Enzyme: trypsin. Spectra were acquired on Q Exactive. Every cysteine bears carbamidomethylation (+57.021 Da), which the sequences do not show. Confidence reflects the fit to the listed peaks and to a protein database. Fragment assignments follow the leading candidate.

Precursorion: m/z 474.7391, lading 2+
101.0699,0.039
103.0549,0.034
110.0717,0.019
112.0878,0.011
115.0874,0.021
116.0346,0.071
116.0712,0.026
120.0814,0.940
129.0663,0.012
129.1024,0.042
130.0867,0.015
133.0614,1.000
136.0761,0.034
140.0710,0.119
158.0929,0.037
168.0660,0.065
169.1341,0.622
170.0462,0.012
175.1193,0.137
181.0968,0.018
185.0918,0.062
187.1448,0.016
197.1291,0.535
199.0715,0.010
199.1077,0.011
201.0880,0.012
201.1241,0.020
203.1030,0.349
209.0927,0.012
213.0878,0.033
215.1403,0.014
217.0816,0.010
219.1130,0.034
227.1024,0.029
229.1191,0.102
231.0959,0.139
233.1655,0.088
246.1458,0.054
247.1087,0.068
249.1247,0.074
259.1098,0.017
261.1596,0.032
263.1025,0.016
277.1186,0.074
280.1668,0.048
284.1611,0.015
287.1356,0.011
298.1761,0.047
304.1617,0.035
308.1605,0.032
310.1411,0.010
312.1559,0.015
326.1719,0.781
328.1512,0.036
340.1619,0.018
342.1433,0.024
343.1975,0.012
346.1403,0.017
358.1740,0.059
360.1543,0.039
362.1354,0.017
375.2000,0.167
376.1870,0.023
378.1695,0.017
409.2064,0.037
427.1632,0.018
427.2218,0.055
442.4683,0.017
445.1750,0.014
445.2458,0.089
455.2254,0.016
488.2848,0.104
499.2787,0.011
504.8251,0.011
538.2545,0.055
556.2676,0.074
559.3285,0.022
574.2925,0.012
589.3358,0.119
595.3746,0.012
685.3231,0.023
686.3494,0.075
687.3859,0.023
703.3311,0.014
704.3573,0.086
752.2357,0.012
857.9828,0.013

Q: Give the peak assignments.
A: 133.0614 (y1); 246.1458 (y2); 231.0959 (b2); 328.1512 (b3); 427.2218 (b4); 556.2676 (b5); 703.3311 (b6); 116.0346 (y1-NH3); 229.1191 (y2-NH3); 376.1870 (y3-NH3); 213.0878 (b2-H2O); 310.1411 (b3-H2O); 409.2064 (b4-H2O); 538.2545 (b5-H2O); 685.3231 (b6-H2O); 203.1030 (a2); 169.1341 (PV-CO internal); 197.1291 (PV internal); 199.1077 (EP-CO internal); 209.0927 (EP-H2O internal); 227.1024 (EP internal); 233.1655 (FI-CO internal); 249.1247 (EF-CO internal); 259.1098 (EF-H2O internal); 261.1596 (FI internal); 277.1186 (EF internal); 308.1605 (EPV-H2O internal); 326.1719 (EPV internal); 120.0814 (immonium F)

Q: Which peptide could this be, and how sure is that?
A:
- TEPVEFIN, probability 99%

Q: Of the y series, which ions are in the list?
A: y1 and y2.